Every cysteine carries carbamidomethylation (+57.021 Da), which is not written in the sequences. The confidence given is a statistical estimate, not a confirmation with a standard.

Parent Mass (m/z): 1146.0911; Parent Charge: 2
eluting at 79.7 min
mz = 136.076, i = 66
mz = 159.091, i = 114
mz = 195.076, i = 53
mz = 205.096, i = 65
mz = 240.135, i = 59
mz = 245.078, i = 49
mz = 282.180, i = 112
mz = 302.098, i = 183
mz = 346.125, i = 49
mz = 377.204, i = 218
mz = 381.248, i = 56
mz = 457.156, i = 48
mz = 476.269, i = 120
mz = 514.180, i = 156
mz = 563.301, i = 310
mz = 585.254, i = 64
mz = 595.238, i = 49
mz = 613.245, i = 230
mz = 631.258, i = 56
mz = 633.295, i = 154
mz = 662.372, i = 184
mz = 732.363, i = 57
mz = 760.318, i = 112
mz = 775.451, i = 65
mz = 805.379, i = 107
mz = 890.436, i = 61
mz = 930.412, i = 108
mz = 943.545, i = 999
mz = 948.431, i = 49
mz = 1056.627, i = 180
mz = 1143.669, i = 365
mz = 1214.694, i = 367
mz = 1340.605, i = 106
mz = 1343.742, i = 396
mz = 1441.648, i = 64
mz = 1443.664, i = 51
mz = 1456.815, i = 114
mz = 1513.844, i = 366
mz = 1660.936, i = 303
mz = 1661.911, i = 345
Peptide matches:
- ETDEGVFGLEASLPAIVSVTEK - firm
Modified residues: none
Molecular formula: C101H163N23O37
Calculated monoisotopic mass: 2290.1580 Da
Precursor error: +4.2 ppm
Backbone bonds with an ion: 14 of 21
Neutral mass: 2290.168 Da
Stretches of unproven order: E1-D3, E4-V6, P14-A15, T20-K22
Explained peaks: 377.204: y3+, 476.269: y4+, 563.301: y5+, 662.372: y6+, 775.451: y7+, 943.545: y9+, 1056.627: y10+, 1143.669: y11+, 1214.694: y12+, 1343.742: y13+, 1456.815: y14+, 1513.844: y15+, 1660.936: y16+, 346.125: b3+, 631.258: b6+, 948.431: b9+, 457.156: b4-H2O+, 514.180: b5-H2O+, 613.245: b6-H2O+, 760.318: b7-H2O+, 930.412: b9-H2O+, 205.096: int(FG), 245.078: int(DE), 282.180: int(LPA), 302.098: int(DEG), 381.248: int(PAIV)

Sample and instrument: Digest: trypsin. The peptide ions were fragmented by HCD; the mass spectrometer was Q Exactive.